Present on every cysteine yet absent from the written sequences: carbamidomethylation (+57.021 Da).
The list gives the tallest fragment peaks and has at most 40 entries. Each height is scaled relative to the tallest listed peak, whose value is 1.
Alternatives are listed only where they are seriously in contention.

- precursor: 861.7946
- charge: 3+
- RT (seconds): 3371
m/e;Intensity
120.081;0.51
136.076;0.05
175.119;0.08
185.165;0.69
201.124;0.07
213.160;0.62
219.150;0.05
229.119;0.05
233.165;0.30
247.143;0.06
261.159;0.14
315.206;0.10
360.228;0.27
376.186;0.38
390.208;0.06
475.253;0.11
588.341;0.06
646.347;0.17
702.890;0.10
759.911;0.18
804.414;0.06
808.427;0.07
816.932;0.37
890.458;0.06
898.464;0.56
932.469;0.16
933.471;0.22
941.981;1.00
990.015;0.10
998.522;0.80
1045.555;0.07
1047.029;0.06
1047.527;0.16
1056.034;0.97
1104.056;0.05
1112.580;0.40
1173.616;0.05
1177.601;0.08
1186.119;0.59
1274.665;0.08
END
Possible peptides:
- LVFLDLSYNNLTQLGAGAFRSAGR (99%)
Calculated mass: 2582.3605 Da | Mass error: +0.6 ppm
Peaks accounted for: {"120.081": "imm(F)", "136.076": "imm(Y)", "175.119": "y(1)", "185.165": "a(2)", "201.124": "internal LS", "213.160": "b(2)", "219.150": "internal VF-CO", "229.119": "internal LD", "233.165": "internal FL-CO", "247.143": "internal VF", "261.159": "internal FL", "360.228": "b(3)", "376.186": "internal FLD", "390.208": "y(4)", "475.253": "y(10)^2+", "588.341": "b(5)", "646.347": "y(13)^2+", "702.890": "y(14)^2+", "759.911": "y(15)^2+", "804.414": "y(8)-NH3", "808.427": "y(16)-NH3^2+", "816.932": "y(16)^2+", "898.464": "y(17)^2+", "932.469": "y(10)-NH3", "933.471": "y(18)-NH3^2+", "941.981": "y(18)^2+", "990.015": "y(19)-NH3^2+", "998.522": "y(19)^2+", "1045.555": "y(11)-NH3", "1047.029": "y(20)-H2O^2+", "1047.527": "y(20)-NH3^2+", "1056.034": "y(20)^2+", "1104.056": "y(21)-NH3^2+", "1112.580": "y(21)^2+", "1173.616": "y(12)-NH3", "1177.601": "y(22)-NH3^2+", "1186.119": "y(22)^2+"}

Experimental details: Recorded for this sample: run type: standard. The fragments were produced by HCD. These are synthetic peptides, not a digest.